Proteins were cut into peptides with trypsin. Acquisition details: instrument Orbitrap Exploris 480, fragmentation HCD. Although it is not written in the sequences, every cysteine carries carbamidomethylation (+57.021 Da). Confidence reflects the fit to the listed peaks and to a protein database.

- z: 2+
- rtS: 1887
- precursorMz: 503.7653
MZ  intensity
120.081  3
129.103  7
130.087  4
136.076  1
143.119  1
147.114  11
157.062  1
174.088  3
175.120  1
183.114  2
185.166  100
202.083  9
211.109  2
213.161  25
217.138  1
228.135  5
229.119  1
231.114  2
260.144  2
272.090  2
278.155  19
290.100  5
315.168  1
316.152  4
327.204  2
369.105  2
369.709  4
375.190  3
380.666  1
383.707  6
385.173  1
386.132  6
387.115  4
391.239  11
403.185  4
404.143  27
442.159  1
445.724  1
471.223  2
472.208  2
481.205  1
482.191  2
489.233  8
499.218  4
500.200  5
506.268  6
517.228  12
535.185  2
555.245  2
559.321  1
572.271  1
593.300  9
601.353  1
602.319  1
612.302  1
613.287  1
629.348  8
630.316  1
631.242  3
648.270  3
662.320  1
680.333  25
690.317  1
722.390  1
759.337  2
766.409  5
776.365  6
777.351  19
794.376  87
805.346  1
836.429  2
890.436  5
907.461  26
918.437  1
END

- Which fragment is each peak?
    147.114 y1 +K
  278.155 y2 +M
  391.239 y3 +I
  506.268 y4 +D
  593.300 y5 +S
  680.333 y6 +S
  794.376 y7 +N
  907.461 y8 +L
  213.161 b2 +VL
  327.204 b3 +N
  129.103 y1-H2O
  130.087 y1-NH3
  260.144 y2-H2O
  662.320 y6-H2O
  776.365 y7-H2O
  777.351 y7-NH3
  890.436 y8-NH3
  445.724 y8-NH3^2
  185.166 a2
  174.088 NS-CO internal
  202.083 NS internal
  228.135 LN internal
  229.119 DI internal
  272.090 SSD-H2O internal
  290.100 SSD internal
  315.168 LNS internal
  316.152 SDI internal
  403.185 SSDI internal
  404.143 NSSD internal

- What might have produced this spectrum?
  VLNSSDIMK
Assignment confidence: 99%
Lower-ranked matches: none found